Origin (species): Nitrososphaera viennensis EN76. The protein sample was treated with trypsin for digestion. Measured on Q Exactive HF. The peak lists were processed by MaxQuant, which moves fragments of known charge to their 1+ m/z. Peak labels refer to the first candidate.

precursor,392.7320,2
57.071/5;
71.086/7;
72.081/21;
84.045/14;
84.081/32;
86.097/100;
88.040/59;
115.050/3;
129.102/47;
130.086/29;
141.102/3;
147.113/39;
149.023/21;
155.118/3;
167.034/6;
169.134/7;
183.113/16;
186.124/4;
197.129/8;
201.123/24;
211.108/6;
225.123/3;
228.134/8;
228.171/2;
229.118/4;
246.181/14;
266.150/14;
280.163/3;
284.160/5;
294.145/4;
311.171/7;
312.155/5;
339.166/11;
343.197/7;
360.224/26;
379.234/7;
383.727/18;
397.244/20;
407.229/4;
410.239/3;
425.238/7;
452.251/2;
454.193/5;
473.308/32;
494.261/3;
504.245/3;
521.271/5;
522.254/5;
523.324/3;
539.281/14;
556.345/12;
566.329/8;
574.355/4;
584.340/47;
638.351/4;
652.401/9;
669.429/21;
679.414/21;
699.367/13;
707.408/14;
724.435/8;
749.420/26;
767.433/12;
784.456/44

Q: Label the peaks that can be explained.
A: 147.11 -> y1, 246.18 -> y2, 311.17 -> b3, 539.28 -> b5, 638.35 -> b6, 129.10 -> y1-H2O, 130.09 -> y1-NH3, 228.17 -> y2-H2O, 294.15 -> b3-NH3, 521.27 -> b5-H2O, 522.25 -> b5-NH3, 84.05 -> a1, 383.73 -> precursor-H2O^2+, 784.46 -> precursor, 72.08 -> imm V, 84.08 -> imm K-NH3, 86.10 -> imm L/I, 88.04 -> imm D

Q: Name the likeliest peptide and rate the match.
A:
* (pyro)-QAKDLVK, 90%

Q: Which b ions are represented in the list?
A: b3, b5 and b6.